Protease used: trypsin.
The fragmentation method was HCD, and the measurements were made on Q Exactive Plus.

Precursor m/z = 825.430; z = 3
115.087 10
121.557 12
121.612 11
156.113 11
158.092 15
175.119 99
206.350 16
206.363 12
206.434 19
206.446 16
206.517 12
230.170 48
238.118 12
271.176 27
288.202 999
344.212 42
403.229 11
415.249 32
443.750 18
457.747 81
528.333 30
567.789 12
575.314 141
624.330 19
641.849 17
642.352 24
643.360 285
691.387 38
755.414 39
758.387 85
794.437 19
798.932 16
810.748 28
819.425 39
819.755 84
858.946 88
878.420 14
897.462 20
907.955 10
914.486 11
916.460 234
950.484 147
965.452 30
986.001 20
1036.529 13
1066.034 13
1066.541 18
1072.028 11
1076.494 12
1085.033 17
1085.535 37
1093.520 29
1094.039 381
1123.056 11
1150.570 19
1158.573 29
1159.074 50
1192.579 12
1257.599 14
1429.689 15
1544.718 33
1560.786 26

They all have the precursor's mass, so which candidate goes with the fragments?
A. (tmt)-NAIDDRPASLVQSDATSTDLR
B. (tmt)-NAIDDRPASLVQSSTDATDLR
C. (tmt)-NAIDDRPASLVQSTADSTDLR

Answer: B ((tmt)-NAIDDRPASLVQSSTDATDLR). Matched b and y ion counts: 26 for A, 28 for B and 26 for C.

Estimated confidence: 99%
Explained peaks: 175.119 = y1, 288.202 = y2, 403.229 = y3, 575.314 = y5, 878.420 = y8, 965.452 = y9, 1093.520 = y10, 1192.579 = y11, 1560.786 = y15, 858.946 = y16 2+, 916.460 = y17 2+, 1066.034 = y20 2+, 344.212 = b1, 415.249 = b2, 528.333 = b3, 643.360 = b4, 758.387 = b5, 914.486 = b6, 457.747 = b6 2+, 641.849 = b10 2+, 691.387 = b11 2+, 755.414 = b12 2+, 798.932 = b13 2+, 950.484 = b16 2+, 986.001 = b17 2+, 1036.529 = b18 2+, 1094.039 = b19 2+, 1150.570 = b20 2+, 158.092 = y1-NH3, 271.176 = y2-NH3, 907.955 = y17-NH3 2+, 897.462 = b6-NH3, 1085.033 = b19-H2O 2+, 1085.535 = b19-NH3 2+, 819.425 = parent-H2O 3+, 819.755 = parent-NH3 3+, 230.170 = intact tag, 642.352 = b10 2+ isotope, 1066.541 = y20 2+ isotope